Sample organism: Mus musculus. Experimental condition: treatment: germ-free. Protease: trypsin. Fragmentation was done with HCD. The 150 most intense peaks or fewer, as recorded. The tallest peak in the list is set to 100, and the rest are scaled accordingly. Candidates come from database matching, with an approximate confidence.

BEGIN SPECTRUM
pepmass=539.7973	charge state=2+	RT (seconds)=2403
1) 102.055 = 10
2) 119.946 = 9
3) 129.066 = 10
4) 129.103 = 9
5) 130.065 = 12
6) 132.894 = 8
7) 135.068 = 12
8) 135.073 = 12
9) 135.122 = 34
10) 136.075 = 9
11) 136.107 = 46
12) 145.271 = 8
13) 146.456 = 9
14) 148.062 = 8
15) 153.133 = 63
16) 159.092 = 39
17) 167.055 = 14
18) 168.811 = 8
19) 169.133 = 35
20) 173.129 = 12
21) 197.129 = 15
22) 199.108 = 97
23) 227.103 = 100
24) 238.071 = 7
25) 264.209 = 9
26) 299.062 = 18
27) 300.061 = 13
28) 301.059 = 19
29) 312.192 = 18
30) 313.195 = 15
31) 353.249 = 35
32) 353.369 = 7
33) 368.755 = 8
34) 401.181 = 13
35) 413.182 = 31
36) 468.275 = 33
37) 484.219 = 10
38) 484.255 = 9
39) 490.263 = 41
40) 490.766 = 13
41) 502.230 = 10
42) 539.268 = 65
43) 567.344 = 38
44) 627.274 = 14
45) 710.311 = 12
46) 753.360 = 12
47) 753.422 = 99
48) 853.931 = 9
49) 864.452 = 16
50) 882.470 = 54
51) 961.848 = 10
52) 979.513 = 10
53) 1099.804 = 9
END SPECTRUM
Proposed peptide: VPEWVDTVK(+6.02)
ID confidence: very high
Other contenders: none found
PTMs: a heavy SILAC label on K9 | Calculated mass: 1077.5802 Da | Precursor error: -0.1 ppm | Share of listed intensity explained: 68% | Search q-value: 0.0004 | Source protein: Small ribosomal subunit protein eS19 (Rps19, Q9CZX8) | Organism: Mus musculus | Measured neutral mass: 1077.580 Da | Order not fixed by the main ion series: T7-V8
What each peak is: 227.103 (PE internal); 753.422 (y6); 199.108 (PE-CO internal); 153.133 (y1); 882.470 (y7); 136.107 (y1-NH3); 490.263 (y8++); 159.092 (immonium W); 567.344 (y5); 353.249 (y3); 169.133 (a2); 135.122 (y1-H2O); 468.275 (y4); 413.182 (PEW internal); 864.452 (y7-H2O); 197.129 (b2); 627.274 (PEWVD internal); 490.766 (y8++ 13C); 401.181 (WVD internal); 102.055 (immonium E); 979.513 (y8); 502.230 (WVDT internal)